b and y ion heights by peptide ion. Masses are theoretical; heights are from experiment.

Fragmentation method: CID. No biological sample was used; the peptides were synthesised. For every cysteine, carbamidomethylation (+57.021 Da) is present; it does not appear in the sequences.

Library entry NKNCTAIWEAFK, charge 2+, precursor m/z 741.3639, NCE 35
[243.15, 92] (b2)
[294.18, 92] (y2)
[357.19, 108] (b3)
[365.22, 138] (y3)
[483.26, 31] (y8++)
[494.26, 138] (y4)
[517.22, 46] (b4)
[563.27, 31] (y9++)
[594.78, 61] (b10++)
[618.27, 61] (b5)
[620.29, 15] (y10++)
[668.31, 46] (b11++)
[680.34, 492] (y5)
[684.34, 307] (y11++)
[689.30, 615] (b6)
[793.42, 200] (y6)
[802.39, 184] (b7)
[864.46, 200] (y7)
[965.51, 277] (y8)
[988.47, 108] (b8)
[1117.51, 154] (b9)
[1125.54, 538] (y9)
[1188.55, 108] (b10)
[1239.58, 999] (y10)
[1335.61, 138] (b11)

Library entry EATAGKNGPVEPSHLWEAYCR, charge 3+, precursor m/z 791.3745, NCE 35
[279.65, 20] (b6++)
[285.13, 20] (y4++)
[302.13, 30] (b3)
[335.15, 30] (y2)
[336.67, 50] (b7++)
[349.65, 10] (y5++)
[365.18, 10] (b8++)
[373.17, 30] (b4)
[430.19, 30] (b5)
[442.69, 10] (y6++)
[463.24, 20] (b10++)
[498.21, 110] (y3)
[499.23, 40] (y7++)
[527.76, 20] (b11++)
[558.29, 70] (b6)
[567.76, 170] (y8++)
[569.25, 320] (y4)
[576.29, 10] (b12++)
[611.28, 40] (y9++)
[659.80, 919] (y10++)
[672.33, 50] (b7)
[688.33, 190] (b14++)
[698.29, 440] (y5)
[724.32, 290] (y11++)
[729.35, 130] (b8)
[744.88, 350] (b15++)
[773.86, 390] (y12++)
[822.39, 110] (y13++)
[826.41, 20] (b9)
[837.92, 90] (b16++)
[850.90, 300] (y14++)
[884.37, 999] (y6)
[902.44, 100] (b17++)
[907.92, 300] (y15++)
[925.47, 100] (b10)
[937.96, 60] (b18++)
[971.97, 160] (y16++)
[997.46, 509] (y7)
[1000.48, 340] (y17++)
[1019.49, 90] (b19++)
[1035.99, 320] (y18++)
[1054.52, 260] (b11)
[1086.52, 180] (y19++)
[1099.50, 50] (b20++)
[1122.04, 10] (y20++)
[1134.51, 50] (y8)
[1151.57, 40] (b12)
[1221.55, 60] (y9)
[1238.60, 80] (b13)
[1318.60, 180] (y10)
[1447.64, 20] (y11)

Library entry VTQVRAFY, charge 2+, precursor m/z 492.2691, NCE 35
[182.08, 543] (y1)
[201.12, 250] (b2)
[278.65, 29] (y4++)
[292.68, 73] (b5++)
[328.20, 44] (b6++)
[329.15, 353] (y2)
[392.21, 470] (y6++)
[400.19, 132] (y3)
[401.73, 999] (b7++)
[428.25, 132] (b4)
[442.73, 250] (y7++)
[556.29, 264] (y4)
[584.35, 103] (b5)
[655.36, 602] (y5)
[783.41, 764] (y6)
[802.46, 779] (b7)
[884.46, 88] (y7)

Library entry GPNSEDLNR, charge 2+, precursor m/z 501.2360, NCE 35
[155.08, 59] (b2)
[175.12, 118] (y1)
[269.12, 88] (b3)
[289.16, 294] (y2)
[356.16, 176] (b4)
[367.18, 15] (y6++)
[402.25, 470] (y3)
[424.20, 176] (y7++)
[472.73, 353] (y8++)
[485.20, 309] (b5)
[517.27, 999] (y4)
[600.23, 206] (b6)
[646.32, 793] (y5)
[713.31, 88] (b7)
[733.35, 940] (y6)
[827.35, 44] (b8)
[847.39, 529] (y7)

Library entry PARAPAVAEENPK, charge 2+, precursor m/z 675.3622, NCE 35
[244.17, 290] (y2)
[325.20, 80] (b3)
[358.21, 120] (y3)
[367.72, 20] (b8++)
[396.24, 60] (b4)
[432.24, 40] (b9++)
[487.25, 230] (y4)
[496.76, 60] (b10++)
[553.78, 90] (b11++)
[564.33, 80] (b6)
[591.32, 70] (y11++)
[602.31, 70] (b12++)
[616.29, 70] (y5)
[626.84, 40] (y12++)
[663.39, 240] (b7)
[687.33, 80] (y6)
[734.43, 170] (b8)
[786.40, 40] (y7)
[857.44, 20] (y8)
[863.47, 579] (b9)
[954.49, 150] (y9)
[992.52, 470] (b10)
[1025.53, 170] (y10)
[1106.56, 999] (b11)